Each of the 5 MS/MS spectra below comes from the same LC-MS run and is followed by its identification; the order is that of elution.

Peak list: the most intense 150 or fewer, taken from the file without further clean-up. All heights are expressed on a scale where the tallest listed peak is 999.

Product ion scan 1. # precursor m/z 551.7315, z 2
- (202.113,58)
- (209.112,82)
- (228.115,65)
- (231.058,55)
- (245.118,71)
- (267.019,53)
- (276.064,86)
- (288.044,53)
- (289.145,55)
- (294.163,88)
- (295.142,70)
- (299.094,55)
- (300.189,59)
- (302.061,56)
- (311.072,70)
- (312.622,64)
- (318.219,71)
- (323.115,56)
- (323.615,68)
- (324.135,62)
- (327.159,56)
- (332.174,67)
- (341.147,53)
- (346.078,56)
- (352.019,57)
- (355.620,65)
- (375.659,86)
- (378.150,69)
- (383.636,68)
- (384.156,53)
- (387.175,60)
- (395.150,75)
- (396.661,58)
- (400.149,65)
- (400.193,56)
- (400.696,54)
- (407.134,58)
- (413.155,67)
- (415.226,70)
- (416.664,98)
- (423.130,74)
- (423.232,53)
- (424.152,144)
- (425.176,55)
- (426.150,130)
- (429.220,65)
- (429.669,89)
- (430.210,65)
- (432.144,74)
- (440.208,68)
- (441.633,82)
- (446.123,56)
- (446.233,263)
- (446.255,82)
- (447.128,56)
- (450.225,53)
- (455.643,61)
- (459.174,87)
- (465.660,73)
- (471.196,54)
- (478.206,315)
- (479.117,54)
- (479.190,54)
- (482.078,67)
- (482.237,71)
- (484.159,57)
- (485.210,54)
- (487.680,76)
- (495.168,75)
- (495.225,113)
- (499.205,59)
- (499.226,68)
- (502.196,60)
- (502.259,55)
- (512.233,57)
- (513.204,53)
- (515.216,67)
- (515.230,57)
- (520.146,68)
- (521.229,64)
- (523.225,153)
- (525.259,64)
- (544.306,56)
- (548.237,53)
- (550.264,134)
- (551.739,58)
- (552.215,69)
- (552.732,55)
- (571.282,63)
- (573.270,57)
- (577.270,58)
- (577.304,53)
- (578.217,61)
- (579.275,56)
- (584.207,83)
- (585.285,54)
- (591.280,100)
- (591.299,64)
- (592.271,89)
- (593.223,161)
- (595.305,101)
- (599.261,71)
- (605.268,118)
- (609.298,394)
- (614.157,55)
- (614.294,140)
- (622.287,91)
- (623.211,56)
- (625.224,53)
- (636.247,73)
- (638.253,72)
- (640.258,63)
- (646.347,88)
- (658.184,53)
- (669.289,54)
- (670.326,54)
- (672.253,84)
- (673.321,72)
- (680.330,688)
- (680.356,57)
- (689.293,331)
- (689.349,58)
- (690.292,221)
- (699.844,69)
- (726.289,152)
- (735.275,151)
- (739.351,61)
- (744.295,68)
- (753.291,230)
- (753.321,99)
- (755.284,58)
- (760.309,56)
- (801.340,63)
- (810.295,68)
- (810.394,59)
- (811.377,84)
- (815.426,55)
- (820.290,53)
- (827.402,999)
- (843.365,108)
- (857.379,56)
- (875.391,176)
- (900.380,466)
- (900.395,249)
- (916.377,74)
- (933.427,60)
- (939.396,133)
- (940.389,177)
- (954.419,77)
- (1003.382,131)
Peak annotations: y4 (446.23) | y5 (609.30) | y6 (680.33) | y7 (827.40) | b2 (276.06) | b3 (423.13) | y5-H2O (591.28) | y5-NH3 (592.27) | y8-H2O^2+ (485.21)
Candidate: DC[Carbamidomethyl]FAYPSSR, probability 0.95
Elemental formula: C47H67N13O16S
From protein: Zona pellucida sperm-binding protein 4-like (LOC116065541, A0A8D0A457)

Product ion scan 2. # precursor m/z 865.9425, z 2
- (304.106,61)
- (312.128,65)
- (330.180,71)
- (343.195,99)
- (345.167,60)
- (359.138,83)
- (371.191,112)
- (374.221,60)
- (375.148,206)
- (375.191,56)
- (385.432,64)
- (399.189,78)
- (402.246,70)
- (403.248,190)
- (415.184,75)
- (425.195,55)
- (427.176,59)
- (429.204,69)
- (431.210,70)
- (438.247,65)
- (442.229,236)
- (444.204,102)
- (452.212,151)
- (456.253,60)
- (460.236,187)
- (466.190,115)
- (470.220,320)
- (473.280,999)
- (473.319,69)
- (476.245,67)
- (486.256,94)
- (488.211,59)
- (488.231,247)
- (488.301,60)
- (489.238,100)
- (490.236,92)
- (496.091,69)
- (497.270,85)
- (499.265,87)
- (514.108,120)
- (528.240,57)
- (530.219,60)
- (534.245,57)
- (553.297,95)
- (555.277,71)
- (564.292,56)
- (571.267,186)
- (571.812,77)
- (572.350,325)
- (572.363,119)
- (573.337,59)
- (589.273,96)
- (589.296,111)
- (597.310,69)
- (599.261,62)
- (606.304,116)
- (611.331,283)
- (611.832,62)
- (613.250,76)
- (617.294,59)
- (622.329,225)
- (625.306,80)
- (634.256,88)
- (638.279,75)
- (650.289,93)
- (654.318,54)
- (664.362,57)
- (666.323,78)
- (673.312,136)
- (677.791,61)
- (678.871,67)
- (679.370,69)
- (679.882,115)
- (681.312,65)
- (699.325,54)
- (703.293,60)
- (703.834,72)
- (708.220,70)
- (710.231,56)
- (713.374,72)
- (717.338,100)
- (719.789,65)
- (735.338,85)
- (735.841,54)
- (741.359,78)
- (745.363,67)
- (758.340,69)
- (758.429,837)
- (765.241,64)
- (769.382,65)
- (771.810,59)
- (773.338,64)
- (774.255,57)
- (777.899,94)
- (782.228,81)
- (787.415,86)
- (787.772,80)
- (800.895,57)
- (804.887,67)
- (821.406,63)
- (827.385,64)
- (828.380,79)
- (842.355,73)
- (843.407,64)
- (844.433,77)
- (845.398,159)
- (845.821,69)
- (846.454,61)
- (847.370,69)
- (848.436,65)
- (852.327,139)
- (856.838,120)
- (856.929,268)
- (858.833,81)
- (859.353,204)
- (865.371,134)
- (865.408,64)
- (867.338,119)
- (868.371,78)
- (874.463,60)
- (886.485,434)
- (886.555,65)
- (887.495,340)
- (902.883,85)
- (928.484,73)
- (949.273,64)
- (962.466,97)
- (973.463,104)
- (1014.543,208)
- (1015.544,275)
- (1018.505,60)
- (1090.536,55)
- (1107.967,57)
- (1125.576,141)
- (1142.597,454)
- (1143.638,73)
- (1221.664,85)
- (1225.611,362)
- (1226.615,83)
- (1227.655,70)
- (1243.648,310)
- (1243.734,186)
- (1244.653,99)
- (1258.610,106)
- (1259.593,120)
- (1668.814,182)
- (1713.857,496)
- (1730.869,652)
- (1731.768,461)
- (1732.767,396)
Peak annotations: y3 (402.25) | y4 (473.28) | y5 (572.35) | y6 (758.43) | y7 (886.49) | y8 (1014.54) | y9 (1142.60) | y9^2+ (571.81) | y10 (1243.65) | y10^2+ (622.33) | y11^2+ (678.87) | b4 (375.15) | b5 (488.23) | b6 (589.27) | b7 (717.34) | b8 (845.40) | b9 (973.46) | b11 (1258.61) | y4-NH3 (456.25) | y8-NH3^2+ (499.27) | y9-NH3 (1125.58) | y13-H2O^2+ (777.90) | b5-H2O (470.22) | b6-H2O (571.27) | b7-H2O (699.33) | b8-H2O (827.39) | b8-NH3 (828.38) | a5 (460.24) | p-H2O^2+ (856.93) | p (1730.87) | int(ITQ) (343.20) | int(DTIT) (431.21) | b5 isotope (489.24) | y11^2+ isotope (679.37) | y7 isotope (887.50) | y10 isotope (1244.65)
Candidate: ASDTITQQQWVAQVR, probability 0.99
Elemental formula: C74H119N23O25
From protein: Cadherin 2 (cdh2, A0A8D0D3D9)

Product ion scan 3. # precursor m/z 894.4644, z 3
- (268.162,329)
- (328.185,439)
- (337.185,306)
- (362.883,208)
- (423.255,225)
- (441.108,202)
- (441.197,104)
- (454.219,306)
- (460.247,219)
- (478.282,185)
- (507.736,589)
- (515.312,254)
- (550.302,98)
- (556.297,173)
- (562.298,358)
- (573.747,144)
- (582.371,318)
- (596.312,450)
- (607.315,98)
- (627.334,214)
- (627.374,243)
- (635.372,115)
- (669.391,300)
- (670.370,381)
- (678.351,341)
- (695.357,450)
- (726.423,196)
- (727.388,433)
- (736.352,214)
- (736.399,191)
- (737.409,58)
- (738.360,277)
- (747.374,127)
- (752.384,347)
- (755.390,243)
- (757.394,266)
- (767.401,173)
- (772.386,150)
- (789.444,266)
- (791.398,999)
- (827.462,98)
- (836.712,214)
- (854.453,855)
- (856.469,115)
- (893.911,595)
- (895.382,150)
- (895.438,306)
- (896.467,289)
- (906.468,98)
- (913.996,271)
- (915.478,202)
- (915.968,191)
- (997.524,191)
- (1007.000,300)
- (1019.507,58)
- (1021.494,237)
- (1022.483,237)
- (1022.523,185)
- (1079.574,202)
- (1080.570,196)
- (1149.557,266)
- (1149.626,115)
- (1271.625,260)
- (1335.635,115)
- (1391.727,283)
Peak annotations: y4 (460.25) | y7 (791.40) | y9 (1021.49) | y11 (1149.56) | y13 (1335.64) | y21^2+ (1007.00) | b3 (328.19) | b6 (669.39) | b8 (854.45) | b11 (1079.57) | b4-H2O (423.26) | int(APV) (268.16) | b11 isotope (1080.57)
Candidate: VEVIVEGQPGAPVASVGATEMTVVEGR, probability 0.90
Elemental formula: C115H193N31O40S
From protein: Basement membrane-specific heparan sulfate proteoglycan core protein-like (LOC116042808, A0A8C9YEX3)

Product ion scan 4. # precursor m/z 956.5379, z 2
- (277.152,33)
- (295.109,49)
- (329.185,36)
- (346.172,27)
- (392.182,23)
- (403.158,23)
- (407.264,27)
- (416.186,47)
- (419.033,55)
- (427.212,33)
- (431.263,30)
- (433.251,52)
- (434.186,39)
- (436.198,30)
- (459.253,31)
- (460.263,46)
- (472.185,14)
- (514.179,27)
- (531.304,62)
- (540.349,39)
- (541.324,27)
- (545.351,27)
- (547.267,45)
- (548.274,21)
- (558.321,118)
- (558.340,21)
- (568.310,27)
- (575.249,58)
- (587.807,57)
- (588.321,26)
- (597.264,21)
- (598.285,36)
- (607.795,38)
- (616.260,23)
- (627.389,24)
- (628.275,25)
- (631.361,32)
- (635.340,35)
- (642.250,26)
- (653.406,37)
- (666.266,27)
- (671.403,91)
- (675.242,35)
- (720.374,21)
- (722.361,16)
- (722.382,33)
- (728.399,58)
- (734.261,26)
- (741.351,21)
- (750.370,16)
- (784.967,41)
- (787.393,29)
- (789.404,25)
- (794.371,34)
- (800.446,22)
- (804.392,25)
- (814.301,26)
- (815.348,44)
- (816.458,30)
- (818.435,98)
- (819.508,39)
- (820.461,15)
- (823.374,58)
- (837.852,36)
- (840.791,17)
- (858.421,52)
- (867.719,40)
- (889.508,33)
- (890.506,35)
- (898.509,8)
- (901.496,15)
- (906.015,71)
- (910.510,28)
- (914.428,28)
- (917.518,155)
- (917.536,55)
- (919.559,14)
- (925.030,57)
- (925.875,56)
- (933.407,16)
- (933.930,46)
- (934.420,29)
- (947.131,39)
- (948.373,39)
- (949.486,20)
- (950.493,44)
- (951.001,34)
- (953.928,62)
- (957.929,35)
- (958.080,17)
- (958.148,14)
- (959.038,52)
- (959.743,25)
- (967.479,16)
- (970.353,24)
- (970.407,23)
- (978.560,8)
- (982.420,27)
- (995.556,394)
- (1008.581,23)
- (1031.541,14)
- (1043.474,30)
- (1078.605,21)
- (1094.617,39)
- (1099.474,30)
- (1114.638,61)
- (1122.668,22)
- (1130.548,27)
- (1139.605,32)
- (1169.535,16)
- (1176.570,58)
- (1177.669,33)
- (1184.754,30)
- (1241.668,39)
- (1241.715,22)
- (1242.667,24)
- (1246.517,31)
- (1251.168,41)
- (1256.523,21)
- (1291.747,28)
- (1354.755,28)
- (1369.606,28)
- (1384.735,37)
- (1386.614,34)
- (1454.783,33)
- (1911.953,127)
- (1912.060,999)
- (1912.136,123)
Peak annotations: y6 (631.36) | y7 (728.40) | y9 (898.51) | y10 (995.56) | y11 (1094.62) | y12 (1241.67) | y13 (1354.76) | y17^2+ (906.02) | b3 (346.17) | b4 (459.25) | b5 (558.32) | b6 (671.40) | b7 (818.44) | b8 (917.52) | b6-H2O (653.41) | b7-H2O (800.45) | a4 (431.26) | a8 (889.51) | p (1912.06) | a8 isotope (890.51) | y12 isotope (1242.67)
Candidate: TPFLVLM[Oxidation]VPVAPTNVAAR, probability 0.99
Elemental formula: C88H146N22O23S
From protein: Hexosyltransferase (LOC116042995, A0A8C9WPN2)

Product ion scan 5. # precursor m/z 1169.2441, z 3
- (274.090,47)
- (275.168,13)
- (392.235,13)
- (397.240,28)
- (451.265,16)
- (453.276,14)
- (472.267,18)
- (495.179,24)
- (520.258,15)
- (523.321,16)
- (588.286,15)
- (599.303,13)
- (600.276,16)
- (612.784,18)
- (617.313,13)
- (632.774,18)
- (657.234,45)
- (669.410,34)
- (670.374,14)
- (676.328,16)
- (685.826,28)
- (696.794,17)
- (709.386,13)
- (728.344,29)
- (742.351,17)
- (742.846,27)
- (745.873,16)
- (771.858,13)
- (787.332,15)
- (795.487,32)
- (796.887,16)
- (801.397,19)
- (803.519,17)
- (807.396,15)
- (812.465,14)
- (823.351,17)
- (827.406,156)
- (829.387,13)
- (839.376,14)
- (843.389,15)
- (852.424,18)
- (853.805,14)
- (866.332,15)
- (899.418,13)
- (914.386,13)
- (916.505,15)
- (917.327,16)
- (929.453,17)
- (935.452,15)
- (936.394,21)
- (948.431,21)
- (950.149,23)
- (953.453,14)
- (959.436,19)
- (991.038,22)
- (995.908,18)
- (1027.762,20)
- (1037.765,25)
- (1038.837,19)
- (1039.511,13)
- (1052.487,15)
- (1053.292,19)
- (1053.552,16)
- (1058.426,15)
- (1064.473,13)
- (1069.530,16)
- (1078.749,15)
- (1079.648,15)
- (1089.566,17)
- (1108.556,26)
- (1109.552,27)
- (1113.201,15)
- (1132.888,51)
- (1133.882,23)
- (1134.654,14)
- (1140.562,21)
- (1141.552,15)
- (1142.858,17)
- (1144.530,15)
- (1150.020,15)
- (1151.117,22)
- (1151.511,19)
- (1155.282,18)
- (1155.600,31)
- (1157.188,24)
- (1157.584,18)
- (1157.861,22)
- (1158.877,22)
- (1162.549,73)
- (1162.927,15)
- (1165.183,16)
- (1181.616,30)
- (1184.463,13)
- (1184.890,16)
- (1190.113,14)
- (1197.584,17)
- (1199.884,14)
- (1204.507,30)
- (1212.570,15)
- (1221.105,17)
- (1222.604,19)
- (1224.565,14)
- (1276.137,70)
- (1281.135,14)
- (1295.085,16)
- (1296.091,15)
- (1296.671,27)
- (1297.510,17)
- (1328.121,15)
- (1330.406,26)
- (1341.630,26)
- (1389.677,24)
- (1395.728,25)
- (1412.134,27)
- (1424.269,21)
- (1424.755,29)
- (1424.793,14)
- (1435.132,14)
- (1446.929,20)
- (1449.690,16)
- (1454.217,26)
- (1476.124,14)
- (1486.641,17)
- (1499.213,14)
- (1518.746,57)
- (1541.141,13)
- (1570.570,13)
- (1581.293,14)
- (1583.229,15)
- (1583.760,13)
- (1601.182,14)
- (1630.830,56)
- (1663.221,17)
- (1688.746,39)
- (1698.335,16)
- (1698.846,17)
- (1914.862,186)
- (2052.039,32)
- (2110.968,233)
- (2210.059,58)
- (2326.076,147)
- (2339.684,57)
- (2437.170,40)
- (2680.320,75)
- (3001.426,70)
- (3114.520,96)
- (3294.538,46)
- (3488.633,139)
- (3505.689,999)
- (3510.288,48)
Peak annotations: y6 (801.40) | y10 (1197.58) | y10^2+ (599.30) | y13^2+ (742.85) | y15 (1688.75) | y17 (1914.86) | y19 (2110.97) | y20 (2210.06) | y21^2+ (1162.55) | y22 (2437.17) | y25^2+ (1389.68) | b5 (600.28) | b6 (728.34) | b7 (827.41) | b9 (1069.53) | b11 (1296.67) | b12 (1395.73) | y12-H2O^2+ (676.33) | p (3505.69)
Candidate: VLEEEQVELINVPVPEFGDGDPADIVHDFQR, probability 0.90
Elemental formula: C156H237N39O53

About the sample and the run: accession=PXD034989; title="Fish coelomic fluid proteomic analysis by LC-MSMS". Digestion was done with trypsin. Acquisition was done on timsTOF Pro.